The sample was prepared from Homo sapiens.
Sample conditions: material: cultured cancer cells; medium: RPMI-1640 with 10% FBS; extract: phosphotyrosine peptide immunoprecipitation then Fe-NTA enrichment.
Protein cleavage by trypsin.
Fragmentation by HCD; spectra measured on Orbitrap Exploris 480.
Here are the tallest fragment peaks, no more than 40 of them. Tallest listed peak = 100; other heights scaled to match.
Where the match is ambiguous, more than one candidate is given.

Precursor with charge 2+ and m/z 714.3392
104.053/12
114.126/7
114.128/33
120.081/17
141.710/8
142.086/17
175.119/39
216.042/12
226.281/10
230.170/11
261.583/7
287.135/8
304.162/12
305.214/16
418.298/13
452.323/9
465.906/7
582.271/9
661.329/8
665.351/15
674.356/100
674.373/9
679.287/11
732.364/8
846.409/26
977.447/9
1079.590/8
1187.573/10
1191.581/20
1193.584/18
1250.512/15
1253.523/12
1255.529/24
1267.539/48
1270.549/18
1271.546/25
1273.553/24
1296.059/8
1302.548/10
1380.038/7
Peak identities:
| m/z | ion |
|---|---|
| 104.053 | M immonium |
| 120.081 | F immonium |
| 175.119 | y1 |
| 216.042 | Y(ph) immonium |
| 287.135 | y2-NH3 |
| 304.162 | y2 |
| 305.214 | cleaved tag |
| 418.298 | b1 |
| 582.271 | y4 |
| 661.329 | b2 |
| 665.351 | parent-H3PO4++ |
| 679.287 | y5-NH3 |
| 732.364 | b3 |
| 846.409 | b4 |
| 977.447 | b5 |
Best candidate: (tmtpro)-LY(ph)ANMFER - secure, 99%
Modifications: a TMTpro tag on the N-terminus and phosphorylation on Y2
Formula: C55[13C]7H96N13[15N]2O19PS
Calculated mass: 1426.6641 Da
Mass error: -0.2 ppm
Matched intensity: 32%
Cleavages seen: 7 of 7
Species: Homo sapiens
Observed mass: 1426.664 Da